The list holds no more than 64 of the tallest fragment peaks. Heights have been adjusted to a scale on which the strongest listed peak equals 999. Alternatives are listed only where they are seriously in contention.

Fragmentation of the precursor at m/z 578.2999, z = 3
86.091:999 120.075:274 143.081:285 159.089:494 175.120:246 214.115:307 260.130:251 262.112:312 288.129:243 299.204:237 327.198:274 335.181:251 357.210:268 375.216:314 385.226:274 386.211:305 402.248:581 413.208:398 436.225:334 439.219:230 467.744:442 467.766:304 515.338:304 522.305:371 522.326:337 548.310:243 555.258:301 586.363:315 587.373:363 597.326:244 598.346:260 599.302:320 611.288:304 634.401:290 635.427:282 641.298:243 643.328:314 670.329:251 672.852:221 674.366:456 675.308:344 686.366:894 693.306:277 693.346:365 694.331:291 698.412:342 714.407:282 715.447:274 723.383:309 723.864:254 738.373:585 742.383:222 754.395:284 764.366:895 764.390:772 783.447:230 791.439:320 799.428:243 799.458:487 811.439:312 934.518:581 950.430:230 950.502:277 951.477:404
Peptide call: AAALATVNAWAEQTGMK
Match confidence: almost certain
Mods: none; Formula: C75H121N21O24S; Calculated mass: 1731.8614 Da; Error: +9.5 ppm; Cleavages seen: 8 of 16; Species: Homo sapiens; Precursor neutral mass: 1731.878 Da
Ion assignments: b2+ = 143.081, immonium W = 159.089, b3+ = 214.115, b4+ = 327.198, y3+ = 335.181, y4+ = 436.225, b7+ = 598.346, y6-H2O+ = 675.308, y7+ = 764.366, b9+ = 783.447, y8+ = 950.430

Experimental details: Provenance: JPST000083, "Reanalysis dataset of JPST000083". Species of origin: Homo sapiens. The sample: strain: 414C2 induced pluripotent stem cell line; material: cells. Proteolytic enzyme: trypsin. Acquisition was done on TripleTOF 5600.